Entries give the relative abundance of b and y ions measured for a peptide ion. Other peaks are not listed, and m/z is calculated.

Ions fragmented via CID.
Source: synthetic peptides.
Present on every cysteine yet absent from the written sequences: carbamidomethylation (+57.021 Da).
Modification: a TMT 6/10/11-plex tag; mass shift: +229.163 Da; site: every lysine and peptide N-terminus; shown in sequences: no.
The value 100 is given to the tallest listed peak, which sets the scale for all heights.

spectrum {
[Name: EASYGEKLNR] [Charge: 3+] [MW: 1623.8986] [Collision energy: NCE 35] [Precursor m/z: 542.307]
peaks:
175.119,5 [y1]
359.213,7 [b1]
380.256,26 [y4++]
402.246,4 [y3]
430.250,4 [b2]
444.777,1 [y5++]
473.288,3 [y6++]
517.282,13 [b3]
554.819,3 [y7++]
598.335,10 [y8++]
612.337,42 [b7++]
633.854,28 [y9++]
668.879,27 [b8++]
680.345,6 [b4]
725.901,100 [b9++]
737.367,13 [b5]
759.504,1 [y4]
866.409,12 [b6]
945.568,1 [y6]
}

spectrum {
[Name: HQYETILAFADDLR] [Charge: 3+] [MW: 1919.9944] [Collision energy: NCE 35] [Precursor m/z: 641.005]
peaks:
288.203,11 [y2]
329.679,2 [b3++]
367.229,2 [b1]
368.685,1 [y6++]
394.200,5 [b4++]
403.230,5 [y3]
404.203,2 [y7++]
444.724,45 [b5++]
460.745,2 [y8++]
495.288,3 [b2]
501.266,59 [b6++]
517.287,1 [y9++]
518.257,31 [y4]
557.808,96 [b7++]
567.811,2 [y10++]
589.294,43 [y5]
593.327,92 [b8++]
658.351,3 [b3]
666.861,41 [b9++]
702.380,38 [b10++]
736.362,100 [y6]
759.893,6 [b11++]
787.394,4 [b4]
807.400,73 [y7]
817.407,19 [b12++]
873.949,14 [b13++]
888.441,6 [b5]
920.484,39 [y8]
1001.525,10 [b6]
1033.568,3 [y9]
1114.609,2 [b7]
1134.615,2 [y10]
1185.646,2 [b8]
}

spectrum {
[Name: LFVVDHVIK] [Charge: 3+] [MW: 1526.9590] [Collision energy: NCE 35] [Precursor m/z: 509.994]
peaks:
363.247,15 [y4++]
376.276,17 [y1]
420.761,2 [y5++]
470.776,100 [b6++]
489.360,76 [y2]
490.323,22 [b2]
520.311,29 [b7++]
576.853,9 [b8++]
588.428,18 [y3]
589.391,10 [b3]
688.460,4 [b4]
803.486,23 [b5]
940.545,2 [b6]
}

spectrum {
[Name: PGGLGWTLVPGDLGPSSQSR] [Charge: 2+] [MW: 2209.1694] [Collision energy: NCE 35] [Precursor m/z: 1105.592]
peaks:
384.244,2 [b2]
441.266,4 [b3]
554.350,6 [b4]
611.371,6 [b5]
661.326,3 [y6]
718.348,6 [y7]
797.451,12 [b6]
831.432,100 [y8]
898.498,19 [b7]
946.459,6 [y9]
1003.480,3 [y10]
1011.582,40 [b8]
1110.651,22 [b9]
1199.601,9 [y12]
1312.686,5 [y13]
1379.752,34 [b12]
1413.733,9 [y14]
1492.836,3 [b13]
1549.858,2 [b14]
1599.812,2 [y15]
1656.834,6 [y16]
1769.918,2 [y17]
1826.940,1 [y18]
}

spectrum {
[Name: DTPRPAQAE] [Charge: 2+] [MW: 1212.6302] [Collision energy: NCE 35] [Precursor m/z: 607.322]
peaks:
219.098,4 [y2]
345.197,88 [b1]
347.156,3 [y3]
350.203,10 [b4++]
418.193,12 [y4]
434.248,7 [b6++]
435.227,2 [y8++]
446.245,27 [b2]
498.277,52 [b7++]
515.246,24 [y5]
533.796,34 [b8++]
543.298,88 [b3]
671.347,7 [y6]
699.399,22 [b4]
768.400,46 [y7]
867.489,3 [b6]
869.448,100 [y8]
995.547,5 [b7]
1066.584,2 [b8]
}

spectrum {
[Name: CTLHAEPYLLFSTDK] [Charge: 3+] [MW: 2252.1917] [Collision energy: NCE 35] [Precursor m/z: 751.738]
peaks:
371.199,5 [b4++]
376.276,20 [y1]
406.718,3 [b5++]
470.271,1 [y6++]
471.239,17 [b6++]
491.303,18 [y2]
519.766,8 [b7++]
592.350,22 [y3]
601.297,30 [b8++]
604.333,6 [b3]
608.345,1 [y8++]
656.871,16 [y9++]
657.839,80 [b9++]
679.382,46 [y4]
714.381,100 [b10++]
721.392,7 [y10++]
741.392,5 [b4]
787.916,48 [b11++]
812.429,6 [b5]
825.440,2 [y12++]
826.451,49 [y5]
831.432,22 [b12++]
881.955,6 [b13++]
939.535,37 [y6]
941.471,26 [b6]
1052.619,5 [y7]
1312.735,5 [y9]
1314.671,2 [b9]
}

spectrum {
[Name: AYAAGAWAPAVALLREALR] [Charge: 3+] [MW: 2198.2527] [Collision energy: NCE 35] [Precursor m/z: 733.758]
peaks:
288.203,1 [y2]
301.207,20 [b1]
359.240,16 [y3]
435.780,7 [y7++]
464.271,24 [b2]
471.298,4 [y8++]
488.283,13 [y4]
520.832,4 [y9++]
535.308,35 [b3]
556.351,1 [y10++]
604.877,19 [y11++]
606.345,31 [b4]
640.396,25 [y12++]
644.384,4 [y5]
663.366,64 [b5]
757.468,4 [y6]
768.954,21 [y14++]
797.465,39 [y15++]
832.983,57 [y16++]
856.496,11 [b15++]
868.502,56 [y17++]
870.552,8 [y7]
920.483,60 [b7]
921.017,45 [b16++]
941.589,12 [y8]
950.034,89 [y18++]
956.536,37 [b17++]
991.520,53 [b8]
1013.078,100 [b18++]
1040.657,3 [y9]
1159.610,3 [b10]
1208.747,8 [y11]
1329.715,1 [b12]
}

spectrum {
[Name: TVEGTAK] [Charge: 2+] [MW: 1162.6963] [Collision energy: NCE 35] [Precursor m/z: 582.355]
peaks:
303.195,15 [y4++]
331.218,48 [b1]
376.276,37 [y1]
417.250,1 [y6++]
430.286,37 [b2]
447.313,26 [y2]
548.361,17 [y3]
559.329,97 [b3]
605.382,100 [y4]
616.350,15 [b4]
717.398,23 [b5]
734.425,77 [y5]
788.435,21 [b6]
833.493,70 [y6]
}

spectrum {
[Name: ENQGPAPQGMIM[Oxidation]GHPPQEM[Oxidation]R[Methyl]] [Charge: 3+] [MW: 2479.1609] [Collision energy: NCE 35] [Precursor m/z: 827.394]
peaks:
336.170,7 [y2]
345.666,1 [y5++]
359.213,4 [b1]
394.192,10 [y6++]
462.721,5 [y7++]
465.213,2 [y3]
473.256,5 [b2]
491.232,2 [y8++]
564.750,5 [y9++]
593.271,2 [y4]
601.314,13 [b3]
621.292,3 [y10++]
658.336,11 [b4]
686.812,4 [y11++]
690.324,8 [y5]
715.323,3 [y12++]
755.389,13 [b5]
787.377,100 [y6]
847.403,46 [b14++]
863.397,2 [y15++]
911.923,4 [y16++]
924.436,4 [y7]
940.434,5 [y17++]
944.456,2 [b16++]
981.457,11 [y8]
1008.485,5 [b17++]
1051.537,10 [b8]
1061.485,5 [y19++]
1073.006,38 [b18++]
1108.558,7 [b9]
1128.492,6 [y9]
1146.524,7 [b19++]
1239.599,12 [b10]
1241.577,4 [y10]
1352.683,12 [b11]
1499.718,6 [b12]
1556.740,4 [b13]
1557.697,2 [y13]
1693.799,6 [b14]
}